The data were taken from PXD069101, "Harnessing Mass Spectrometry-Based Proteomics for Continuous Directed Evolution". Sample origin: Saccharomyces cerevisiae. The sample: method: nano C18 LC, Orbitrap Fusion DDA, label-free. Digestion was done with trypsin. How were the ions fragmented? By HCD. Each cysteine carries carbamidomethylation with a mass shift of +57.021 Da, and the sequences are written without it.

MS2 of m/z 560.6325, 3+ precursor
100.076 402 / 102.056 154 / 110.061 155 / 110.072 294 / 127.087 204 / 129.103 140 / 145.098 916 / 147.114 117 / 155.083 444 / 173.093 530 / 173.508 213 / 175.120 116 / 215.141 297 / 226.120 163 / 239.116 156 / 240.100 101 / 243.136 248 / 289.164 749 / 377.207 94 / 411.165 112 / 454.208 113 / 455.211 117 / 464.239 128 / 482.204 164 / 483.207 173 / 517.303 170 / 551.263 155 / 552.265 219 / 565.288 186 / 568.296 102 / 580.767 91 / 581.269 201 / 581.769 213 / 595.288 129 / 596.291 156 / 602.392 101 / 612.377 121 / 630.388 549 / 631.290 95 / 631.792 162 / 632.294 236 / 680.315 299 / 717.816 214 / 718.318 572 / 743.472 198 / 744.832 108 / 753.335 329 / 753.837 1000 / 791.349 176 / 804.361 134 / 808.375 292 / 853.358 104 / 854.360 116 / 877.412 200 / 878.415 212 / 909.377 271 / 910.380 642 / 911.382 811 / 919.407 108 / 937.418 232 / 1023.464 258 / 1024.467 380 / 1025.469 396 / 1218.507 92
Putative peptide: KVTSTLLEQDTSTEK
ID confidence: 0.99
Modifications: none
Molecular formula: C70H122N18O29
Monoisotopic mass: 1678.8625 Da
Intensity explained: 19%
Bonds covered: 9 of 14
Source protein: Proteasome subunit alpha type-3 (PRE9, P23638)
Location: 51-65
Neutral mass: 1678.876 Da
Matched peaks:
102.06  imm E
129.10  y(1)-H2O
147.11  y(1)
377.21  y(3)
464.24  y(4)
517.30  b(5)
565.29  y(5)
602.39  a(6)
612.38  b(6)-H2O
630.39  b(6)
680.32  y(6)
743.47  b(7)
791.35  y(7)-NH3
808.38  y(7)
919.41  y(8)-H2O
937.42  y(8)